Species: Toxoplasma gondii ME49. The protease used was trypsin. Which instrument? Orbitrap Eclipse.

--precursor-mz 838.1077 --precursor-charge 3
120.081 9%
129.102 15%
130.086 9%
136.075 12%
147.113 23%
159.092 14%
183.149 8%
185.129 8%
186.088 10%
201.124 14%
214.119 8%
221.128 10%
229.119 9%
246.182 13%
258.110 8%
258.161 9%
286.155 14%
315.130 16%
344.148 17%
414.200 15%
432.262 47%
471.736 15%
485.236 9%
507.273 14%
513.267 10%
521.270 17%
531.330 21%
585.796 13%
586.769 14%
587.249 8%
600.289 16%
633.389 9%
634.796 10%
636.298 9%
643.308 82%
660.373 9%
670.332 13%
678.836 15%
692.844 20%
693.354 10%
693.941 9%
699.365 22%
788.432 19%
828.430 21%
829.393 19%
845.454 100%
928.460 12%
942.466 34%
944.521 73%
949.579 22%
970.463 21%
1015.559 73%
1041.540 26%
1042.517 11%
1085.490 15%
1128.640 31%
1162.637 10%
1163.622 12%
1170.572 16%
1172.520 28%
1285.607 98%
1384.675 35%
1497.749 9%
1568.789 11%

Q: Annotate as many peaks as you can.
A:
- y1-H2O, 129.102
- y1-NH3, 130.086
- y1, 147.113
- imm W, 159.092
- int. LA, 185.129
- int. GQ, 186.088
- b2, 201.124
- int. NV, 214.119
- int. VE, 229.119
- y2, 246.182
- int. QE, 258.110
- int. VW-CO, 258.161
- int. VW, 286.155
- int. GQE, 315.130
- int. VED, 344.148
- int. VGQE, 414.200
- y3, 432.262
- b8^2, 471.736
- b9^2, 521.270
- y4, 531.330
- b10^2, 585.796
- b11-NH3^2, 634.796
- b11^2, 643.308
- y5, 660.373
- b12^2, 692.844
- y6, 788.432
- b7, 828.430
- y7, 845.454
- b8, 942.466
- y8, 944.521
- y9, 1015.559
- b9, 1041.540
- y10, 1128.640
- b10, 1170.572
- b11, 1285.607
- b12, 1384.675
- b13, 1497.749
- b14, 1568.789

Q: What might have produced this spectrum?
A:
1) ISDQRVENVEDVLAVGQEVWVK (0.99)

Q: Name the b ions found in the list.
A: b2, b7, b8, b9, b10, b11, b12, b13 and b14.